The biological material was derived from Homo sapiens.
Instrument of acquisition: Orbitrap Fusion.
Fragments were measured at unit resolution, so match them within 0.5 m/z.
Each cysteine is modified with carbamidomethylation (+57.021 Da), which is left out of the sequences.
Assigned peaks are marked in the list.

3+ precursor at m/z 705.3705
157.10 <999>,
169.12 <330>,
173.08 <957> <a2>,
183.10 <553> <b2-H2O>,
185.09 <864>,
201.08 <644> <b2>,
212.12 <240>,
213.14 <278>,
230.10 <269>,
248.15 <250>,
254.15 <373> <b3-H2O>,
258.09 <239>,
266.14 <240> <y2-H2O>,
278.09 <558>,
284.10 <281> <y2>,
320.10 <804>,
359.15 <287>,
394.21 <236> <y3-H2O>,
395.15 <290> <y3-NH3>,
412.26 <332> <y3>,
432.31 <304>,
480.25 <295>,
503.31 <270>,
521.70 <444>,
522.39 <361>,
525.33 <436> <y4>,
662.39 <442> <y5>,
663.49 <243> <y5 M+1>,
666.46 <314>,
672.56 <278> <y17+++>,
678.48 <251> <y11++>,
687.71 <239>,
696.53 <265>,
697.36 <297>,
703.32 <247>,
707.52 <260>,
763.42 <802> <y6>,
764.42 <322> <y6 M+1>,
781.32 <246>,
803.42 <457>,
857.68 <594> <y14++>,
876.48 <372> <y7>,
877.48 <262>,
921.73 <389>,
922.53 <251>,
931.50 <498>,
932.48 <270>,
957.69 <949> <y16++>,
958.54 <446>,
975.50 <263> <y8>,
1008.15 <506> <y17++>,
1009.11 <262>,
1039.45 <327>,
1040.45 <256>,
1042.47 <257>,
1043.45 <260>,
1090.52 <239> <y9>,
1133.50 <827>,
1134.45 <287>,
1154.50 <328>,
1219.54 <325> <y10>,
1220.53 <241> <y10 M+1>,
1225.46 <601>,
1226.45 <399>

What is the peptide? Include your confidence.
VTAETQEK[Label:13C(6)15N(2)]EDVITHLQEK[Label:13C(6)15N(2)] - 99%

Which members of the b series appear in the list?
b2.